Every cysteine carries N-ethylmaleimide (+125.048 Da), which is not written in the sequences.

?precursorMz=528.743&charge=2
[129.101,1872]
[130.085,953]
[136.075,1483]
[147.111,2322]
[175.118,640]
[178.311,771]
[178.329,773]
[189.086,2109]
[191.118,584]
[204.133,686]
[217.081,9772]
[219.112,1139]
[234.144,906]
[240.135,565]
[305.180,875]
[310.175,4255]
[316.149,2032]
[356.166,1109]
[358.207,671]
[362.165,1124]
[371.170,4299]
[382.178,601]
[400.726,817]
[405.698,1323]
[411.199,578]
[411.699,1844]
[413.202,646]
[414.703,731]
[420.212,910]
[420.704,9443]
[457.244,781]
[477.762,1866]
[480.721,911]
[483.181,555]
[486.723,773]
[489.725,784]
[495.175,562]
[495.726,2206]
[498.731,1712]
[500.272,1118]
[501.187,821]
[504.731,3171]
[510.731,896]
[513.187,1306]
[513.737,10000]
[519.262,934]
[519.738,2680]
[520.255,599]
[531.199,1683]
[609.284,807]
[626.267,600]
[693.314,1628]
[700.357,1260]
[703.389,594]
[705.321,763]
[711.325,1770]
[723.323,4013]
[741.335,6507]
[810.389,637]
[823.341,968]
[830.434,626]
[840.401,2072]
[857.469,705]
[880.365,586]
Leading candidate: SEVPLSDASK with an aluminium ion in place of three protons (+23.958 Da); the site is not settled
Certainty: 0.90
Peak assignments: {"147.111": "y(1)+ +K", "234.144": "y(2)+ +S", "305.180": "y(3)+ +A", "531.199": "y(5)+ +SD[+23.9581]", "741.335": "y(7)+ +PL", "371.170": "y(7)++", "840.401": "y(8)+ +V", "420.704": "y(8)++", "217.081": "b(2)+ +SE", "316.149": "b(3)+ +V", "413.202": "b(4)+ +P", "823.341": "b(8)+", "129.101": "y(1)-H2O+", "130.085": "y(1)-NH3+", "513.187": "y(5)-H2O+", "626.267": "y(6)-H2O+", "723.323": "y(7)-H2O+", "362.165": "y(7)-H2O++", "411.699": "y(8)-H2O++", "189.086": "a(2)+", "519.738": "parent-H2O++"}

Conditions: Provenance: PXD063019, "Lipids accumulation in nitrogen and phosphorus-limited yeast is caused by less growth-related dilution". The study covers Yarrowia lipolytica and Rhodotorula toruloides. Sample details: strain: IFO0880; material: cells; method: label-free data-dependent acquisition, Orbitrap Fusion Lumos. The digest was prepared with trypsin. Fragmented by HCD.